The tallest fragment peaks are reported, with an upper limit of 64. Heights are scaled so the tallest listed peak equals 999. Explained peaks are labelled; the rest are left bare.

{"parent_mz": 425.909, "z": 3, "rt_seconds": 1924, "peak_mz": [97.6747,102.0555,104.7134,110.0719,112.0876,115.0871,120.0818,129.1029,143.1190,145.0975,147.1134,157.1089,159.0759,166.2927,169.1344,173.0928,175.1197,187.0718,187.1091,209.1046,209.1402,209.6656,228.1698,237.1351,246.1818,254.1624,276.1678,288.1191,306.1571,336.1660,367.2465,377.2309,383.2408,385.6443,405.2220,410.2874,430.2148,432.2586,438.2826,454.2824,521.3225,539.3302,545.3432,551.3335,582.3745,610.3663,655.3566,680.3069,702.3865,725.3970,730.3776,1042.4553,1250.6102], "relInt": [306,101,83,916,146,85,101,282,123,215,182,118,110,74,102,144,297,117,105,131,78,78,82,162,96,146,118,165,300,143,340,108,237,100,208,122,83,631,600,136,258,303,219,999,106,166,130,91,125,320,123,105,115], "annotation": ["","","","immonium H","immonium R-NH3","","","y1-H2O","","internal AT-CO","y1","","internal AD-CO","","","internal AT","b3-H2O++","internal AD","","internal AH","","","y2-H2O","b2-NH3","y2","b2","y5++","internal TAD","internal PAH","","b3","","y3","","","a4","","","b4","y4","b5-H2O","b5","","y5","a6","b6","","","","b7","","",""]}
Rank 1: RPLATADPAHVK
Confidence: 99%
Could also be: none
PTMs: none
Bond coverage: 10 of 11
Source protein: Uncharacterized protein (LtaPh_1504100, A0A640KC04)
Residues: 261-272
Neutral mass: 1274.705 Da
Order taken from the database: R1-P2

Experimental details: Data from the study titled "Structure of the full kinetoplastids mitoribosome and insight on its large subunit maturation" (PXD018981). Species listed for the study: Leishmania tarentolae and Trypanosoma cruzi cruzi. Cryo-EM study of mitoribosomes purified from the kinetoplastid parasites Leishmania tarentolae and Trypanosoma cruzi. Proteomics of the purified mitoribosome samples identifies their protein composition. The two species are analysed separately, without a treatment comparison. Digestion protease: trypsin. Instrument = Q Exactive; fragmentation = HCD.